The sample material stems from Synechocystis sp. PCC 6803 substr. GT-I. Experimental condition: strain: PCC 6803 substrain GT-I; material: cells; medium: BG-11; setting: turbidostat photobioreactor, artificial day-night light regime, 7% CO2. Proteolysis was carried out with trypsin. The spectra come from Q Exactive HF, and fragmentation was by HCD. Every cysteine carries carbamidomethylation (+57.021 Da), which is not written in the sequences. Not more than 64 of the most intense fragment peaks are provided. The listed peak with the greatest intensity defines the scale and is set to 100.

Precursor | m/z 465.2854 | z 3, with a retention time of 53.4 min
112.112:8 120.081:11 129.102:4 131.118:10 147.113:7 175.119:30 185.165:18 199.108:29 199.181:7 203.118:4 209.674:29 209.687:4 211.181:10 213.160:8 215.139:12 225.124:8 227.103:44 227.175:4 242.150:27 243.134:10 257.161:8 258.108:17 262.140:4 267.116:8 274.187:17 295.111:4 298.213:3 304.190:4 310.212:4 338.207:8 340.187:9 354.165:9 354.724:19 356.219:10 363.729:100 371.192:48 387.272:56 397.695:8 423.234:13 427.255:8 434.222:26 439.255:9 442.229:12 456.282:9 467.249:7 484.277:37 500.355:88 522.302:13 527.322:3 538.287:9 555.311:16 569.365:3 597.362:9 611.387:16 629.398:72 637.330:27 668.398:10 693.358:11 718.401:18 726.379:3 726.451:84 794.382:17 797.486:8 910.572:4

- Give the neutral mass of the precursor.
  The m/z less the proton mass (1.00728), all multiplied by 3, is 1392.834 Da.

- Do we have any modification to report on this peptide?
  No reportable modification.

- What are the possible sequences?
  LQEILAPEIIVR
ID confidence: 99%

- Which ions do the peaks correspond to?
  y1 = 175.119, internal IV-CO = 185.165, internal PE-CO = 199.108, internal IL-CO = 199.181, internal IV = 213.160, internal EI-CO = 215.139, b2-NH3 = 225.124, internal PE = 227.103, internal IL = 227.175, b2 = 242.150, internal EI = 243.134, y2-NH3 = 257.161, internal QE = 258.108, y2 = 274.187, internal ILA = 298.213, internal EIL-H2O = 338.207, internal PEI = 340.187, b3-NH3 = 354.165, y6-H2O 2+ = 354.724, internal EIL = 356.219, y6 2+ = 363.729, b3 = 371.192, y3 = 387.272, internal EILA = 427.255, a4 = 456.282, b4-NH3 = 467.249, b4 = 484.277, y4 = 500.355, a5 = 569.365, b5 = 597.362, y5-H2O = 611.387, y5 = 629.398, b6 = 668.398, y6 = 726.451, y7 = 797.486, y8 = 910.572

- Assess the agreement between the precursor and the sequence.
  The error is +0.2 ppm, given a calculated m/z of 465.2853.

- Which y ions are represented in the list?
  y1, y2, y3, y4, y5, y6, y7 and y8.